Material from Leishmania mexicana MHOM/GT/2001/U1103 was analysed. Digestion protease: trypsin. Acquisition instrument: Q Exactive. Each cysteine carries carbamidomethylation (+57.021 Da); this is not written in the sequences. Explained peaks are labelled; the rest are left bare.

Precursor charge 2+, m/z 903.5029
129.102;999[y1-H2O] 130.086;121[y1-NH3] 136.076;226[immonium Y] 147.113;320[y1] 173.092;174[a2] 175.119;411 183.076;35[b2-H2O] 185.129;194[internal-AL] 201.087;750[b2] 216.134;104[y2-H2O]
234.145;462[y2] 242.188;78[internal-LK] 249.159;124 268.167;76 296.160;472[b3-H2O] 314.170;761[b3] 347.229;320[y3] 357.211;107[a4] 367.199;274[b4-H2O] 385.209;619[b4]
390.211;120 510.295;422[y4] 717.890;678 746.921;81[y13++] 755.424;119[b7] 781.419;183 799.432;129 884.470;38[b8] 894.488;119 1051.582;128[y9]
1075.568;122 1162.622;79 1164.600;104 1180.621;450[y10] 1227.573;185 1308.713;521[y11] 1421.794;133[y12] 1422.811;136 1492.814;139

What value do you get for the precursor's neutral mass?
Result 1804.991 Da; calc: (m/z − 1.00728) × 2.

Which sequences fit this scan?
EALALKEEGNKLYLSK - secure

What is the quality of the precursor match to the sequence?
The m/z should be 903.5040 in theory, so the error is -1.2 ppm.

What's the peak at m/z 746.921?
The peak at m/z 746.921 belongs to y13++, i.e. the last 13 residues (ALKEEGNKLYLSK), charge 2+.